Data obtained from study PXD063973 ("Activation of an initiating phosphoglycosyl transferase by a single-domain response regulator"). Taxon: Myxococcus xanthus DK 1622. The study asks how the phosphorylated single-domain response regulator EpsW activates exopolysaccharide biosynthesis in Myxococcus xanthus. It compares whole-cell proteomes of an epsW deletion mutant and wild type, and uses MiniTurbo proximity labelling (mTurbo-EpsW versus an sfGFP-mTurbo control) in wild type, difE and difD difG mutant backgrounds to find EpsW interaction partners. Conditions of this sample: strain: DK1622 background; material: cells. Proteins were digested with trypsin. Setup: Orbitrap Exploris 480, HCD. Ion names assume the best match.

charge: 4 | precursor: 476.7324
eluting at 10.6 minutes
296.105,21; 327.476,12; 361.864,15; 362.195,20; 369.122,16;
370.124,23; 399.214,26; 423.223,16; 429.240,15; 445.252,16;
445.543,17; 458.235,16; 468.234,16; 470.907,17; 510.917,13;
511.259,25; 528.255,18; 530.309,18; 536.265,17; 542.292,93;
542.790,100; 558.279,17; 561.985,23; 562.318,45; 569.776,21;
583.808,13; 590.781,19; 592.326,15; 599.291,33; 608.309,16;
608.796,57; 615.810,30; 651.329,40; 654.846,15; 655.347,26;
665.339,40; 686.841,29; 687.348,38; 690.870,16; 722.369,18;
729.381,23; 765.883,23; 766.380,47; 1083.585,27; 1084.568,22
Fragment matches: 445.25 [y4], 592.33 [y5 +F], 729.38 [y6 +H], 429.24 [y7²⁺ +K], 1083.59 [y9 +PE], 542.29 [y9²⁺], 361.86 [y9³⁺], 615.81 [y10²⁺ +M(+15.99)], 651.33 [y11²⁺ +A], 686.84 [y12²⁺ +A], 458.24 [y12³⁺], 722.37 [y13²⁺ +A], 765.88 [y14²⁺ +S], 510.92 [y14³⁺], 583.81 [y10-CH4SO²⁺], 654.85 [y12-CH4SO²⁺], 542.79 [y9²⁺ 13C], 687.35 [y12²⁺ 13C]
Proposed peptides:
1. SQGTSAAAM(+15.99)PEKHFQAAR (0.99)
Mods: oxidation on M9
Error: -0.1 ppm
Protein's organism: Myxococcus xanthus